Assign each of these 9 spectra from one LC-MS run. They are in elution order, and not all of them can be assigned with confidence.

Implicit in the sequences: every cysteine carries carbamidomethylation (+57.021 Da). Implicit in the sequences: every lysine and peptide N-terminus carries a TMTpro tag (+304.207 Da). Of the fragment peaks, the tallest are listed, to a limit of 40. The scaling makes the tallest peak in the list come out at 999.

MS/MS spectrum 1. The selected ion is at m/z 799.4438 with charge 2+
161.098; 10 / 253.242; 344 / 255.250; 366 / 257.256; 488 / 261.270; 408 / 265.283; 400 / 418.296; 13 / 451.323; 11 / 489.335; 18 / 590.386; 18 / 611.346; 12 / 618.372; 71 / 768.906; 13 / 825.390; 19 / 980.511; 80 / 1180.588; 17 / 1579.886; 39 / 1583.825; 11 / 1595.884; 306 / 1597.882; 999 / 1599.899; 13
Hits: {"LAEPGQSCK": "90%"}
Identified fragments:
| m/z | ion |
|---|---|
| 418.296 | b1 |
| 489.335 | b2 |
| 590.386 | a3 |
| 611.346 | y2 |
| 618.372 | b3 |
| 980.511 | y6 |
| 1180.588 | y8 |
| 1597.882 | p |

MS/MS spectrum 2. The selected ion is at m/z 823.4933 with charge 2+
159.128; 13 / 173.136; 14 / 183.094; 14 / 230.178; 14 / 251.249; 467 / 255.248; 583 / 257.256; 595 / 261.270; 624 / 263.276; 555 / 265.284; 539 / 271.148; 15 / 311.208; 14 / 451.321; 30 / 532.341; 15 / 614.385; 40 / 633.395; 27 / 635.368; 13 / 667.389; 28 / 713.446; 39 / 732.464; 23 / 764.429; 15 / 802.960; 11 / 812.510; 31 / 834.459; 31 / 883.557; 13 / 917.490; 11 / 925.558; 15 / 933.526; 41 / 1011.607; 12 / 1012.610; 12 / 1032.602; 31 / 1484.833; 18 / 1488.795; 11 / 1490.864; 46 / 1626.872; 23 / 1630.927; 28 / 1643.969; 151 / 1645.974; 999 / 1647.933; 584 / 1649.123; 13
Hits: {"SATAQAVVYK": "90%"}
Identified fragments:
| m/z | ion |
|---|---|
| 451.321 | y1 |
| 614.385 | y2 |
| 635.368 | b4 |
| 713.446 | y3 |
| 812.510 | y4 |
| 834.459 | b6 |
| 883.557 | y5 |
| 933.526 | b7 |
| 1011.607 | y6 |
| 1012.610 | y6 M+1 |
| 1032.602 | b8 |
| 1645.974 | p |

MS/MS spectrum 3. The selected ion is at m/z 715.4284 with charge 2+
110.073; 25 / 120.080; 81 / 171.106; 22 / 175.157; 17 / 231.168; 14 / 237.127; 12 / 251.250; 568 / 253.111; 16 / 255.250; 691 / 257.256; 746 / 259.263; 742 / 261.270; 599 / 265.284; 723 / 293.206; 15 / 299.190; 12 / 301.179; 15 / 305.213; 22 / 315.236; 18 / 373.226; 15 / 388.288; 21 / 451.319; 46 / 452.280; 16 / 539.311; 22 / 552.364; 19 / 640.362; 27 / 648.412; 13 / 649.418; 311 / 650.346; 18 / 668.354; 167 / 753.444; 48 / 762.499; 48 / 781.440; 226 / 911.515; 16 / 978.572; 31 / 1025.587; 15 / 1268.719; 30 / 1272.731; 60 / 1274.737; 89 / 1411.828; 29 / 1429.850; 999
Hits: {"FSEIPTK": "99%"}
Identified fragments:
| m/z | ion |
|---|---|
| 120.080 | imm F |
| 305.213 | tag ion |
| 451.319 | y1 |
| 452.280 | b1 |
| 539.311 | b2 |
| 552.364 | y2 |
| 640.362 | a3 |
| 649.418 | y3 |
| 650.346 | b3-H2O |
| 668.354 | b3 |
| 753.444 | a4 |
| 762.499 | y4 |
| 781.440 | b4 |
| 978.572 | y6 |
| 1429.850 | p |

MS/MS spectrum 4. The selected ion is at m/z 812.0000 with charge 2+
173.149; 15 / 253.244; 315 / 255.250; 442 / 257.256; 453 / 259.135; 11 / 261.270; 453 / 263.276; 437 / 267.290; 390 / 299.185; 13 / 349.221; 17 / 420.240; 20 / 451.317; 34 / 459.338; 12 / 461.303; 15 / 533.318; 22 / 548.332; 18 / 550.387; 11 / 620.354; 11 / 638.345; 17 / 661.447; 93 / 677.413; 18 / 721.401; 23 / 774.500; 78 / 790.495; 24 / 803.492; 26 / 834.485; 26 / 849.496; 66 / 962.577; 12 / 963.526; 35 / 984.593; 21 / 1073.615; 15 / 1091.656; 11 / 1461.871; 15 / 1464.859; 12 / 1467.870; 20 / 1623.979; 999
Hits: {"GVSLLPSDVK": "90%"}
Identified fragments:
| m/z | ion |
|---|---|
| 451.317 | y1 |
| 461.303 | b2 |
| 548.332 | b3 |
| 550.387 | y2 |
| 774.500 | b5 |
| 803.492 | p-NH3²⁺ |
| 849.496 | y5 |
| 962.577 | y6 |
| 1073.615 | b8 |
Likely also present: DISTLEPLK (2+), giving b3 620.354, b4 721.401, y4 790.495, b5 834.485, b6 963.526, y7 1091.656

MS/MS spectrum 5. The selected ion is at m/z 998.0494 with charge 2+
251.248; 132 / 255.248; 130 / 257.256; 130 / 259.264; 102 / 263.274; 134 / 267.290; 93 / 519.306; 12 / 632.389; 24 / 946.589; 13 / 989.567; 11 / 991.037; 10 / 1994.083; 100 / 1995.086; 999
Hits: {"DVLPCCPEGLVK": "90%"}
Identified fragments:
| m/z | ion |
|---|---|
| 519.306 | b2 |
| 632.389 | b3 |
| 946.589 | y6 |
| 1995.086 | p |

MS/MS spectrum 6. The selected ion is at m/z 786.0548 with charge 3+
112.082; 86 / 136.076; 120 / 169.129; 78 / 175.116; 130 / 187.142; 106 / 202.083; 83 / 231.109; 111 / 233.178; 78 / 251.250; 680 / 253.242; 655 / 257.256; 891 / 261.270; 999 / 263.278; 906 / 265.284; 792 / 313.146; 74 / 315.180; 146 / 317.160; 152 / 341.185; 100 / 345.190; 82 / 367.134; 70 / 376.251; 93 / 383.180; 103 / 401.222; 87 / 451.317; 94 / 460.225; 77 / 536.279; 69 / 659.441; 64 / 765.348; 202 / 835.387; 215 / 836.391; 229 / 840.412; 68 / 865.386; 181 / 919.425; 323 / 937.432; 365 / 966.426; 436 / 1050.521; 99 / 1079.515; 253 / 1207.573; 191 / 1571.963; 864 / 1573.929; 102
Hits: {"ACNDATLVQITSNMDSVGR": "99%"}
Identified fragments:
| m/z | ion |
|---|---|
| 175.116 | y1 |
| 376.251 | b1 |
| 401.222 | y4-NH3 |
| 536.279 | b2 |
| 765.348 | b4 |
| 836.391 | b5 |
| 865.386 | y8 |
| 919.425 | b6-H2O |
| 937.432 | b6 |
| 966.426 | y9 |
| 1050.521 | b7 |
| 1079.515 | y10 |
| 1207.573 | y11 |

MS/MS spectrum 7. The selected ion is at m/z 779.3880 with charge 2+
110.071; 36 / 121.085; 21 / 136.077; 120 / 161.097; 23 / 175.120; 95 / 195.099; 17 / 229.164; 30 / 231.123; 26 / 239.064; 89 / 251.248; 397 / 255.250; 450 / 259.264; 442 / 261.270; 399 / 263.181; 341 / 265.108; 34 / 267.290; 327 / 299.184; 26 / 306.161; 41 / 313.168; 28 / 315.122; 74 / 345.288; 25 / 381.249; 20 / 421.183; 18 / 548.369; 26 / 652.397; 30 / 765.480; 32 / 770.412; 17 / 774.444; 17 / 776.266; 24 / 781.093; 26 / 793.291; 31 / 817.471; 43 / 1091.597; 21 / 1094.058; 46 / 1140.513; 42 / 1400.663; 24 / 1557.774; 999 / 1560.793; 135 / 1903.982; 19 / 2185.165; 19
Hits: {"LFSIPCDDMR": "90%"}
Identified fragments:
| m/z | ion |
|---|---|
| 175.120 | y1 |
| 306.161 | y2 |
| 421.183 | y3 |
| 652.397 | b3 |
| 765.480 | b4 |
| 776.266 | y6-NH3 |
| 793.291 | y6 |
| 1557.774 | p |

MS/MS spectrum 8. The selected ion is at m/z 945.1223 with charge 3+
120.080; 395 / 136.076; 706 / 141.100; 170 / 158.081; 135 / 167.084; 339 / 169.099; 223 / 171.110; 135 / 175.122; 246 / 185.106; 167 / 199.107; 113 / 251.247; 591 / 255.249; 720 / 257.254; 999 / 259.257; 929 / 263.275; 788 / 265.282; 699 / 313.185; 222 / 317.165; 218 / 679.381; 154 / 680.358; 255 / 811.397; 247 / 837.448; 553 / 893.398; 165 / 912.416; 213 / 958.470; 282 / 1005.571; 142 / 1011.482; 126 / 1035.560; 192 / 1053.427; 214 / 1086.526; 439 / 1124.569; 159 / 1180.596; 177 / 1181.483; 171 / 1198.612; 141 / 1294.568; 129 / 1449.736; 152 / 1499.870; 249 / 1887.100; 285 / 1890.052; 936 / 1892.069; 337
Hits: {"VM[+15.9949]EMFQPSAVVLQCGSDSLSGDR": "90%"}
Identified fragments:
| m/z | ion |
|---|---|
| 120.080 | imm F |
| 680.358 | b3 |
| 811.397 | b4 |
| 893.398 | y9 |
| 958.470 | b5 |
| 1053.427 | y10 |
| 1086.526 | b6 |
| 1181.483 | y11 |
| 1294.568 | y12 |
Likely also present: TLCGTPTYLAPEVLVSNGTAGYSR (3+), giving b3 679.381, b5 837.448, y9 912.416, y10 1011.482, y11 1124.569, b8 1198.612, y14 1449.736

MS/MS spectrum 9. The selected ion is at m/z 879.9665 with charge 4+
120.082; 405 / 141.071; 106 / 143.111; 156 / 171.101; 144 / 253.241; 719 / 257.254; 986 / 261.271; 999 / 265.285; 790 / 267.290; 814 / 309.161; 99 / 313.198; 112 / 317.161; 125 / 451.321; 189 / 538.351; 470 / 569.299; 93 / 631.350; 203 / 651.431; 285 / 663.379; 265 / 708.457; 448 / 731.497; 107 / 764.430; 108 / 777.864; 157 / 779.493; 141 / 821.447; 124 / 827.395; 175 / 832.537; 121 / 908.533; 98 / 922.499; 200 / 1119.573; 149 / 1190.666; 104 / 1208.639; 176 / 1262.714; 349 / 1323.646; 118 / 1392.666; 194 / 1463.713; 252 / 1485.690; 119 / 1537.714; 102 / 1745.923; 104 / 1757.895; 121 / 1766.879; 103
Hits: {"MNITKGGLVLFSANSNSSCM[+15.9949]ELSK": "60%", "something unlisted": "40%"}
Identified fragments:
| m/z | ion |
|---|---|
| 120.082 | imm F |
| 451.321 | y1 |
| 538.351 | y2 |
| 651.431 | y3 |
| 663.379 | b3 |
| 764.430 | b4 |

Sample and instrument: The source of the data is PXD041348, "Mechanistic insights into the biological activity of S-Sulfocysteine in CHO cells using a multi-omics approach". Sample origin: Cricetulus griseus. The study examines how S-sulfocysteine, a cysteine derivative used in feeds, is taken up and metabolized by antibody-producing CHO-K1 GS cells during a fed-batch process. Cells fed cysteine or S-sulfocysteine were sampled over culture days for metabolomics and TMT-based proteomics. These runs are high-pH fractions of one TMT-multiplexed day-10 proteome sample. Cell pellets lysed in RIPA, reduced/alkylated, on-bead trypsin digestion (KingFisher), TMTpro 16plex labeling, mixed, high-pH reversed-phase fractionation; nanoLC on Aurora C18 column with timsTOF Pro in DDA-PASEF positive mode. Sample conditions: run type: fraction series; strain: CHO-K1 GS; material: cells; extract: tryptic peptides, high pH reversed-phase fraction; fraction: fraction 3. The peptides come from proteins digested with trypsin. Mass spectrometer used: timsTOF Pro.